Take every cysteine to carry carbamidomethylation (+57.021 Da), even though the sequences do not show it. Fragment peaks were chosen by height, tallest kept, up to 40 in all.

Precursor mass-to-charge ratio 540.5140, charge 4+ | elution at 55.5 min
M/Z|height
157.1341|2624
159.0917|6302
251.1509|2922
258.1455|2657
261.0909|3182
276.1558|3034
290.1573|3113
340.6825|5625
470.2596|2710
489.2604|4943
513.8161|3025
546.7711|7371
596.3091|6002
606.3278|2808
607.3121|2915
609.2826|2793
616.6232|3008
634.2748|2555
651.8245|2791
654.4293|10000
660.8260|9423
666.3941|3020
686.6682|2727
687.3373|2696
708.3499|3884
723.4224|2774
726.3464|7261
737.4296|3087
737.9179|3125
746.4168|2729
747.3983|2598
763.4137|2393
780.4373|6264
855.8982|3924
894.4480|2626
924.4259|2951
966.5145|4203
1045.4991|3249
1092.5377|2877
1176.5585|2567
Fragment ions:
- 276.16: y2
- 489.26: y8 2+
- 1092.54: y9
- 546.77: y9 2+
- 596.31: y10 2+
- 660.83: y11 2+
- 726.35: y12 2+
- 855.90: y14 2+
- 924.43: y15 2+
- 616.62: y15 3+
- 686.67: y17 3+
- 609.28: b5
- 708.35: b6
- 258.15: y2-H2O
- 651.82: y11-H2O 2+
- 251.15: LH internal
- 261.09: ME internal
Suggested sequence: TPLHCVMEVDTERAMLEK
Reliability: 99%
Next best: n/a
Modifications: only the fixed ones
Monoisotopic mass: 2158.0221 Da
Share of listed intensity explained: 46%
Backbone bonds with an ion: 10 of 17
Protein: ATP-binding cassette sub-family F member 2 (ABCF2, Q9UG63)
Protein positions: 157-174
Species: Homo sapiens
Stretches of unproven order: P2-L3, T11-L16, E17-K18

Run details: Source organism: Homo sapiens. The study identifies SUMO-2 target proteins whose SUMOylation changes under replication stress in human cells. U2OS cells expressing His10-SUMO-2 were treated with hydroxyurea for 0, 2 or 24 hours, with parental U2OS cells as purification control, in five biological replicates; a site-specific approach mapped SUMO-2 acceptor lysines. The sample was digested using trypsin. Fragmented using HCD.